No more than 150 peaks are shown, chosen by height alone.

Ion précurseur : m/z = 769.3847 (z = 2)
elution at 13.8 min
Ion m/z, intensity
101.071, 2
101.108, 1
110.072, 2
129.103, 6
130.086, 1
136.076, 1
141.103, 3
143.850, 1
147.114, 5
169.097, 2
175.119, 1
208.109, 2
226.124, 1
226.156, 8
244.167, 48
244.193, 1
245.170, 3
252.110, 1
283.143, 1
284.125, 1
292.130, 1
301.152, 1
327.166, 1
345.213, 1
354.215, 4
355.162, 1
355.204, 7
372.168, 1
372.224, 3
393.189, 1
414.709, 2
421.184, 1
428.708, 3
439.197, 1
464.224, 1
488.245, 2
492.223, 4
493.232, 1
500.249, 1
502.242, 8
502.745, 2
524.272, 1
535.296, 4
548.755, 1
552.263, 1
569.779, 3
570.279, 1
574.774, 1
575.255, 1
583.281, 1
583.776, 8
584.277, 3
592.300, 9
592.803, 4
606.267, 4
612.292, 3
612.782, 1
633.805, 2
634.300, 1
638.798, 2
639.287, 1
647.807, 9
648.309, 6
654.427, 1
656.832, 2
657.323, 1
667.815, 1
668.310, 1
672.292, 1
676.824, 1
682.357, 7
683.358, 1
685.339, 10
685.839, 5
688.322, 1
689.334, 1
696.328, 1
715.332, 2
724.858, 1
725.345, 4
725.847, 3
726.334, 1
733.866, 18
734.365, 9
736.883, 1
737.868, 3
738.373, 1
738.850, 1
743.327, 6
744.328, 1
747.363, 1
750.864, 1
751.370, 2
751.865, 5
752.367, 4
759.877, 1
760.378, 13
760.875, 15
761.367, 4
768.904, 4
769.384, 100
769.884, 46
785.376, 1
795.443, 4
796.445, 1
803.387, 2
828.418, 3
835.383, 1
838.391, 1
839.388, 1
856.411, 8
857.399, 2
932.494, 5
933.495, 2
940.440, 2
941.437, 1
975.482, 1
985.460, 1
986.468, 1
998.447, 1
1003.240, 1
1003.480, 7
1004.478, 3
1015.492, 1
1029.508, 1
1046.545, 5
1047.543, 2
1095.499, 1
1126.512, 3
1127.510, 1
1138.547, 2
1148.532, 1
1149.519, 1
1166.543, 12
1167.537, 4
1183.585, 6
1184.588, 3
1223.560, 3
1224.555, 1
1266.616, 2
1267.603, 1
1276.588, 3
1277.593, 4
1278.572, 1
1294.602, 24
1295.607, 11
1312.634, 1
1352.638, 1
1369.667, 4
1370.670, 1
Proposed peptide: APGEHNHLFYQPK
P(correct): 99%
Also possible: none in contention
PTMs: none; Precursor error: +4.9 ppm; Bond coverage: 12 of 12; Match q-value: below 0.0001; Precursor neutral mass: 1536.755 Da
Fragment assignments: y1 = 147.114 | y2 = 244.167 | y3 = 372.224 | y4 = 535.296 | y5 = 682.357 | y6 = 795.443 | y7 = 932.494 | y8 = 1046.545 | y9++ = 592.300 | y10 = 1312.634 | y10++ = 656.832 | y11 = 1369.667 | y11++ = 685.339 | y12++ = 733.866 | b2 = 169.097 | b3 = 226.124 | b4 = 355.162 | b5 = 492.223 | b6 = 606.267 | b7 = 743.327 | b7++ = 372.168 | b8 = 856.411 | b8++ = 428.708 | b9 = 1003.480 | b9++ = 502.242 | b10 = 1166.543 | b10++ = 583.776 | b11 = 1294.602 | b11++ = 647.807 | b12++ = 696.328 | y1-H2O = 129.103 | y1-NH3 = 130.086 | y2-H2O = 226.156 | y3-H2O = 354.215 | y3-NH3 = 355.204 | y8-NH3 = 1029.508 | y11-NH3 = 1352.638 | y11-NH3++ = 676.824 | y12-H2O++ = 724.858 | y12-NH3++ = 725.345 | b3-H2O = 208.109 | b8-H2O = 838.391 | b9-H2O = 985.460 | b9-H2O++ = 493.232 | b10-H2O = 1148.532 | b10-NH3 = 1149.519 | b10-H2O++ = 574.774 | b10-NH3++ = 575.255 | b11-H2O = 1276.588 | b11-H2O++ = 638.798 | b11-NH3++ = 639.287 | a2 = 141.103 | a4 = 327.166 | a5 = 464.224 | a7 = 715.332 | a8 = 828.418 | a9 = 975.482 | a10 = 1138.547 | parent-H2O++ = 760.378 | parent-NH3++ = 760.875 | parent++ = 769.384 | internal HN = 252.110 | internal PGE = 284.125 | internal YQ = 292.130 | internal PGEH = 421.184 | internal FYQ = 439.197 | internal PGEHNH = 672.292 | Q immonium = 101.071 | K immonium = 101.108 | H immonium = 110.072 | Y immonium = 136.076 | y2 isotope = 245.170 | b9++ isotope = 502.745 | b10++ isotope = 584.277 | y9++ isotope = 592.803 | b11++ isotope = 648.309 | y5 isotope = 683.358 | y11++ isotope = 685.839 | y12-NH3++ isotope = 725.847 | y12++ isotope = 734.365 | b7 isotope = 744.328 | parent++ isotope = 769.884 | y6 isotope = 796.445 | b8-H2O isotope = 839.388 | y7 isotope = 933.495 | b9-H2O isotope = 986.468 | b9 isotope = 1004.478 | y8 isotope = 1047.543 | b10 isotope = 1167.537 | b11-H2O isotope = 1277.593 | b11 isotope = 1295.607 | y11 isotope = 1370.670

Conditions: The study covers Nitratidesulfovibrio vulgaris str. Hildenborough and Methanococcus maripaludis S2. Recorded for this sample: material: whole cells; medium: CCMA medium, anaerobic, 37 °C; time: stationary phase. The peptides result from digestion with trypsin. Setup: Orbitrap Exploris 480, HCD.